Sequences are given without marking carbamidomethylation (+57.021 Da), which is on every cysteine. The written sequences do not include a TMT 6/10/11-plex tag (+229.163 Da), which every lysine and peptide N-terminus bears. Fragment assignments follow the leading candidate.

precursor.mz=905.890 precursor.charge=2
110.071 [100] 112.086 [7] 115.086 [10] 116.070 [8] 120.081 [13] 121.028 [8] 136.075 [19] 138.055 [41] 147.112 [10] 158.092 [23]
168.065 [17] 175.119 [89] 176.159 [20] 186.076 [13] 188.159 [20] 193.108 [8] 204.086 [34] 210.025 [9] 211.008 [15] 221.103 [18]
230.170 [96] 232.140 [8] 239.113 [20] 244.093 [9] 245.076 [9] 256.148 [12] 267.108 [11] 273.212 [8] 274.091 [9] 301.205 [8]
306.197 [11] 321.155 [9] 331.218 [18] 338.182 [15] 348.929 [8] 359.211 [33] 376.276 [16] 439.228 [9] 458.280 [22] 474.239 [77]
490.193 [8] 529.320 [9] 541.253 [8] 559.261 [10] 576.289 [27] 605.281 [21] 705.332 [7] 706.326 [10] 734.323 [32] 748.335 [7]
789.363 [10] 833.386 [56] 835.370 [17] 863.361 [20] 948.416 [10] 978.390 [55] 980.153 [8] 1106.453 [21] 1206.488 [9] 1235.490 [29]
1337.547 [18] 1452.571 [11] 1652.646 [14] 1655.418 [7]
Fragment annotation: 175.119 y1, 338.182 y2, 439.228 y3, 576.289 y4, 705.332 y5, 833.386 y6, 948.416 y7, 1206.488 y9, 1337.547 y10, 1452.571 y11, 359.211 b1, 474.239 b2, 605.281 b3, 734.323 b4, 863.361 b5, 978.390 b6, 1106.453 b7, 1235.490 b8, 158.092 y1-17, 321.155 y2-17, 559.261 y4-17, 331.218 a1, 706.326 a4, 835.370 a5, 221.103 internal HT-18, 239.113 internal HT, 244.093 internal DQ, 245.076 internal ED, 267.108 internal EH, 110.071 imm H, 112.086 imm R-17, 136.075 imm Y, 230.170 cleaved tag
Peptide candidates:
1. EDMEEDQEHTYR - 99%
Theoretical neutral mass: 1809.7678 Da
Cleavages seen: 11 of 11
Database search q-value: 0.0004
Protein: Transmembrane 9 superfamily member 4 (TM9SF4, Q92544)
Protein positions: 192-203

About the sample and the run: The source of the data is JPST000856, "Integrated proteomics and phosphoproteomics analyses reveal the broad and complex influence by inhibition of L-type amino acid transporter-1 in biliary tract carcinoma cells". This one is from Homo sapiens. Recorded for this sample: strain: KKU-100; material: biliary tract cancer cells; extract: whole proteome. Proteins were proteolysed with trypsin. Instrument | Q Exactive.